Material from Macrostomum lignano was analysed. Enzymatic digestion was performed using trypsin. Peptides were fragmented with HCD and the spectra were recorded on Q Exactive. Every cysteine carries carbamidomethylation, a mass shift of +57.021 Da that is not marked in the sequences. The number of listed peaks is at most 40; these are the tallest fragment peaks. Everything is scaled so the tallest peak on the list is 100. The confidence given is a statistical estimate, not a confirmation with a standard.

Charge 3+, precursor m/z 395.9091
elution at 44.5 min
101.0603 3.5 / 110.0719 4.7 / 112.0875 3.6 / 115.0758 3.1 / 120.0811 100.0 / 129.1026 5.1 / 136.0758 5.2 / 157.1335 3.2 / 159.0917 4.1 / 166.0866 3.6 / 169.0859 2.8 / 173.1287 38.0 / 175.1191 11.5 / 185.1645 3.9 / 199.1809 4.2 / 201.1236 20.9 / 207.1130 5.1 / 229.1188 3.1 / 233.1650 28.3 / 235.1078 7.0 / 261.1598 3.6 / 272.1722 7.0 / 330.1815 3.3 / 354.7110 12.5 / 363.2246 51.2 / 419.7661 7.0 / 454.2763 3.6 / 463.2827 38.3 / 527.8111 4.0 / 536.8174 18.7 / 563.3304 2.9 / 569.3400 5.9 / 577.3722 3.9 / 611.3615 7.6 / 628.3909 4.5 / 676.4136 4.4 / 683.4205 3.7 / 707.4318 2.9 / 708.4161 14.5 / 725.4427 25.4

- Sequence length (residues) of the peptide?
  It has 10 residues.

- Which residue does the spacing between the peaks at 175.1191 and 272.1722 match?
  A gap of 97.0531 fits proline (P), residue mass 97.0528.

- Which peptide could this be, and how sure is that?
  LFSLPSLRPR
How sure: 0.99

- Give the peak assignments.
  Imm-R-17 = 112.09, Imm-F = 120.08, SL-28 internal = 173.13, y1 = 175.12, SL internal = 201.12, FS-28 internal = 207.11, a2 = 233.17, FS internal = 235.11, b2 = 261.16, y2 = 272.17, b3-18 = 330.18, y6-17(2+) = 354.71, y6(2+) = 363.22, y7(2+) = 419.77, y8-18(2+) = 454.28, y8(2+) = 463.28, y9-18(2+) = 527.81, y9(2+) = 536.82, y5-17 = 611.36, y5 = 628.39, y6-18 = 707.43, y6-17 = 708.42, y6 = 725.44

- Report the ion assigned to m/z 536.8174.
  m/z 536.8174 represents y9(2+), namely the last 9 residues (FSLPSLRPR), charge 2+.

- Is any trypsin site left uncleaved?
  None present.